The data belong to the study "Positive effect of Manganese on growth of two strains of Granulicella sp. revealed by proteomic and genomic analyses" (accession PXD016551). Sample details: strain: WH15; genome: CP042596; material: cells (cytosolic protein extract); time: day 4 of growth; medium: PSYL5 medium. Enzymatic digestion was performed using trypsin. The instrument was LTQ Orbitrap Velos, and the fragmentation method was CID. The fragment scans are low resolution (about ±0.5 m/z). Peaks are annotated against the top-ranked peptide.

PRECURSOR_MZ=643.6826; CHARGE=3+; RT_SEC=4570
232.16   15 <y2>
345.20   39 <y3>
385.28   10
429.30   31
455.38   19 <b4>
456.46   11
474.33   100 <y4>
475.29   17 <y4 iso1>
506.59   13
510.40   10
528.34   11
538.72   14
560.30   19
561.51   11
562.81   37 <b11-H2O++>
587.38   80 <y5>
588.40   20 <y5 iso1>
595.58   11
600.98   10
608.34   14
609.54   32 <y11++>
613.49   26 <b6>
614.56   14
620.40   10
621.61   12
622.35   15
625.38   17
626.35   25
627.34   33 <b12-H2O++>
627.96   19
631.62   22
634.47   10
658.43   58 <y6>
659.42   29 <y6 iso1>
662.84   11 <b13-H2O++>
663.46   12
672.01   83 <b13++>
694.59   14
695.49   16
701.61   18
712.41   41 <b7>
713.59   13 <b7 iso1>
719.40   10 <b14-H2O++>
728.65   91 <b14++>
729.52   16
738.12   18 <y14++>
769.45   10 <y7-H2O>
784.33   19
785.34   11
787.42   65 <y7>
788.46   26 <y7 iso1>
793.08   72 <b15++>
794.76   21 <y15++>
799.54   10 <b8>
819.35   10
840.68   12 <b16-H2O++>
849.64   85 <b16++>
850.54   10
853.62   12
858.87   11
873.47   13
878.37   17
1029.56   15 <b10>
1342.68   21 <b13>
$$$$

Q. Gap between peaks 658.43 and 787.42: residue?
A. A difference of 128.99 is observed; it matches glutamate (E), residue mass 129.04.

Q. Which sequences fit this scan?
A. VNQIGTVSETLEAIELGR - very strong, 99%